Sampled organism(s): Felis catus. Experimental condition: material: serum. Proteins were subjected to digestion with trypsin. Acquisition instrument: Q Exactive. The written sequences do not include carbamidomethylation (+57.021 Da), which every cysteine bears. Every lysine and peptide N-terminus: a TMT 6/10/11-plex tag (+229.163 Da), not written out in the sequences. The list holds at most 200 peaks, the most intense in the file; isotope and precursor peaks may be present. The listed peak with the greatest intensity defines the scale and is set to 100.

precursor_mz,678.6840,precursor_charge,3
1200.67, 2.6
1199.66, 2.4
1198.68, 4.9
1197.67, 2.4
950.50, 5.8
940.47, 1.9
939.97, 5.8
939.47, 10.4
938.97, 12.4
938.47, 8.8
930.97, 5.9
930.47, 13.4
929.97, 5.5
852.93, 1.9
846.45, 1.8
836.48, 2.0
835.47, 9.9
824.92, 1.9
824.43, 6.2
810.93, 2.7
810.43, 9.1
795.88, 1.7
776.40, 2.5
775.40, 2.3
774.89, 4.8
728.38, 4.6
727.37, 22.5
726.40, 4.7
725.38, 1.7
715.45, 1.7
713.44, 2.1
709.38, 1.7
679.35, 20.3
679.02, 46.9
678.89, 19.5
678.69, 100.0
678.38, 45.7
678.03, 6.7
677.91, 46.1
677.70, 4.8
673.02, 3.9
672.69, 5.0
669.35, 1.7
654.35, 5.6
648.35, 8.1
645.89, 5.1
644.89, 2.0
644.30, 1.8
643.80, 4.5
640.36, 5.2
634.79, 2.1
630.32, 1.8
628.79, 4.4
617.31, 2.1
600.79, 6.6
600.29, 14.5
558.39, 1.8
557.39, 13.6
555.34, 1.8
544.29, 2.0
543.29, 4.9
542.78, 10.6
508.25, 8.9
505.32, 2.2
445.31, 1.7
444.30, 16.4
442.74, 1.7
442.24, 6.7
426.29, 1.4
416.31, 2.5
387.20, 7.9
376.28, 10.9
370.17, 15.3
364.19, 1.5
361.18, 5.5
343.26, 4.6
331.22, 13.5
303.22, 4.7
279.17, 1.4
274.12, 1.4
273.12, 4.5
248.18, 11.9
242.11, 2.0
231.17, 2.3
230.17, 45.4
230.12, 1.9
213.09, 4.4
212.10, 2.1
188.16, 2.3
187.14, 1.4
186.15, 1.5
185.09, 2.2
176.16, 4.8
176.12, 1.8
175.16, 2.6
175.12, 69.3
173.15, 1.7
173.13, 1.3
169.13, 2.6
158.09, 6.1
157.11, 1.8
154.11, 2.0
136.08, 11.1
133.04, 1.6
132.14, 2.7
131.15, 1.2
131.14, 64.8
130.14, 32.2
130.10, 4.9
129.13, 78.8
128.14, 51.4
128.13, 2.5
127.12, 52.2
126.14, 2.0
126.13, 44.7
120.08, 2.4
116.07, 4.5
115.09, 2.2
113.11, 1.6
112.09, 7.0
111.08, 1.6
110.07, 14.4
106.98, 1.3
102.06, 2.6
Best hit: TIIYDN(+0.98)SNRPSGVPDR [high]
Mods: deamidation on N6; Formula: C84[13C]4H141N24[15N]O30; Precursor error: -3.9 ppm; Matched intensity: 71%; Stretches of unproven order: Y4-D5, S7-N8, S11-G12, P14-D15
Labelled peaks:
m/z 175.12: y1
m/z 387.20: y3
m/z 630.32: y6
m/z 727.37: y7
m/z 364.19: y7(2+)
m/z 442.24: y8(2+)
m/z 542.78: y10(2+)
m/z 600.29: y11(2+)
m/z 795.88: y14(2+)
m/z 331.22: b1
m/z 444.30: b2
m/z 557.39: b3
m/z 835.47: b5
m/z 950.50: b6
m/z 654.35: b9(2+)
m/z 774.89: b12(2+)
m/z 824.43: b13(2+)
m/z 930.47: b15(2+)
m/z 157.11: y1-18
m/z 158.09: y1-17
m/z 273.12: y2-17
m/z 370.17: y3-17
m/z 709.38: y7-18
m/z 426.29: b2-18
m/z 303.22: a1
m/z 416.31: a2
m/z 672.69: precursor-18(3+)
m/z 678.69: precursor(3+)
m/z 185.09: int PS
m/z 213.09: int PD
m/z 242.11: int PSG
m/z 112.09: Imm-R-17
m/z 136.08: Imm-Y
m/z 230.17: intact tag
m/z 126.13: tag reporter
m/z 127.12: tag reporter
m/z 128.13: tag reporter
m/z 128.14: tag reporter
m/z 129.13: tag reporter
m/z 130.14: tag reporter
m/z 131.14: tag reporter
m/z 131.15: tag reporter
m/z 132.14: tag reporter iso1
m/z 176.12: y1 iso1
m/z 231.17: intact tag iso1
m/z 274.12: y2-17 iso1
m/z 442.74: y8(2+) iso1
m/z 543.29: y10(2+) iso1
m/z 558.39: b3 iso1
m/z 600.79: y11(2+) iso1
m/z 673.02: precursor-18(3+) iso1
m/z 679.02: precursor(3+) iso1
m/z 679.35: precursor(3+) iso2
m/z 728.38: y7 iso1
m/z 775.40: b12(2+) iso1
m/z 824.92: b13(2+) iso1
m/z 836.48: b5 iso1